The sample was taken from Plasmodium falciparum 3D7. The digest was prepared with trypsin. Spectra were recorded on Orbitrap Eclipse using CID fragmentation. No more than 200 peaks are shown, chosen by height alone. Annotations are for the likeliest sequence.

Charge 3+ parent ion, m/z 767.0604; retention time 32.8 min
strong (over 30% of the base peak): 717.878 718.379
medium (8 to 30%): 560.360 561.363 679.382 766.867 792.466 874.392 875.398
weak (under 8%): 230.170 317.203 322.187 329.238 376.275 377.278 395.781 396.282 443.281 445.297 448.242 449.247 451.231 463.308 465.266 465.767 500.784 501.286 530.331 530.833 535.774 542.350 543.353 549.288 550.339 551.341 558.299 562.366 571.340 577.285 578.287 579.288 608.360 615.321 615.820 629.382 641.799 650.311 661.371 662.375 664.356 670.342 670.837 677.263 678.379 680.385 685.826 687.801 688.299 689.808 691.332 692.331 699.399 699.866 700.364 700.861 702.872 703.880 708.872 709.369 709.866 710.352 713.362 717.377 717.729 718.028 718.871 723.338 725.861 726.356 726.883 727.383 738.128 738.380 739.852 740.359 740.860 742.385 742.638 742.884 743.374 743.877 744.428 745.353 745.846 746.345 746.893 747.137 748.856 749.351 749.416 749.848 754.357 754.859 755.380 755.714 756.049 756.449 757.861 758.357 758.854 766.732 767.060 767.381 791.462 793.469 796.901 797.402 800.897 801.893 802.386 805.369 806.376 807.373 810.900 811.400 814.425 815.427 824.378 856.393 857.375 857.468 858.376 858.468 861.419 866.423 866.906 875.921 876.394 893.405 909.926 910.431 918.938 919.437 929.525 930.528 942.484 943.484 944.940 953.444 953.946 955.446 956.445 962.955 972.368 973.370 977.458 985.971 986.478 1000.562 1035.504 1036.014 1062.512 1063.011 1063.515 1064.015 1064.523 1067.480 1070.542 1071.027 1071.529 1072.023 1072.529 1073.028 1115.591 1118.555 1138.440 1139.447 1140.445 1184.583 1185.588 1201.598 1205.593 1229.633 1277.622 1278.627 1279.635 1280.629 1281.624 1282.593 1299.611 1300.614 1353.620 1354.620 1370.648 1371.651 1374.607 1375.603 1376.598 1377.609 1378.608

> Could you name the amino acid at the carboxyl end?
Residue: lysine (K).

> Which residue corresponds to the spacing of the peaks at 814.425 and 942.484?
The gap comes to 128.059. The residue that fits is glutamine (Q), residue mass 128.059.

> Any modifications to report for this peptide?
Yes, it is modified: a TMT 6/10/11-plex tag on the N-terminus and a TMT 6/10/11-plex tag on K16.

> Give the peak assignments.
230.170 [whole tag], 322.187 [internal AHI], 329.238 [b1], 376.275 [y1], 377.278 [y1 isotope], 443.281 [b2], 445.297 [y2-H2O], 451.231 [internal AHIE], 463.308 [y2], 465.266 [y6 2+], 465.767 [y6 2+ isotope], 500.784 [y7 2+], 501.286 [y7 2+ isotope], 549.288 [y8-H2O 2+], 550.339 [y3], 551.341 [y3 isotope], 558.299 [y8 2+], 571.340 [b3], 615.321 [y9 2+], 615.820 [y9 2+ isotope], 661.371 [y4-H2O], 662.375 [y4-H2O isotope], 670.342 [y10-H2O 2+], 670.837 [y10-NH3 2+], 679.382 [y4], 680.385 [y4 isotope], 699.399 [b4], 743.374 [y11 2+], 743.877 [y11 2+ isotope], 745.353 [b11-H2O 2+], 745.846 [b11-NH3 2+], 746.345 [b11-NH3 2+ isotope], 754.357 [b11 2+], 754.859 [b11 2+ isotope], 767.060 [parent 3+], 792.466 [y5], 793.469 [y5 isotope], 800.897 [y12 2+], 801.893 [b12-H2O 2+], 802.386 [b12-NH3 2+], 810.900 [b12 2+], 811.400 [b12 2+ isotope], 814.425 [b5], 815.427 [b5 isotope], 866.423 [b13-H2O 2+], 866.906 [b13-NH3 2+], 909.926 [b14-H2O 2+], 910.431 [b14-NH3 2+], 918.938 [b14 2+], 919.437 [b14 2+ isotope], 929.525 [y6], 930.528 [y6 isotope], 942.484 [b6], 943.484 [b6 isotope], 953.444 [b15-H2O 2+], 953.946 [b15-H2O 2+ isotope], 977.458 [y15-NH3 2+], 985.971 [y15 2+], 986.478 [y15 2+ isotope], 1000.562 [y7], 1070.542 [b7], 1115.591 [y8], 1184.583 [b8], 1185.588 [b8 isotope], 1229.633 [y9], 1282.593 [b9-NH3], 1299.611 [b9], 1300.614 [b9 isotope], 1353.620 [b10-NH3], 1354.620 [b10-NH3 isotope], 1370.648 [b10], 1371.651 [b10 isotope]

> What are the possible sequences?
[TMT6plex]-VNQQDQQNDAHIESSK[TMT6plex], probability 0.99

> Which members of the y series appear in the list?
y1, y2, y3, y4, y5, y6, y7, y8, y9, y11, y12 and y15.

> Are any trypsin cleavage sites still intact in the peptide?
None.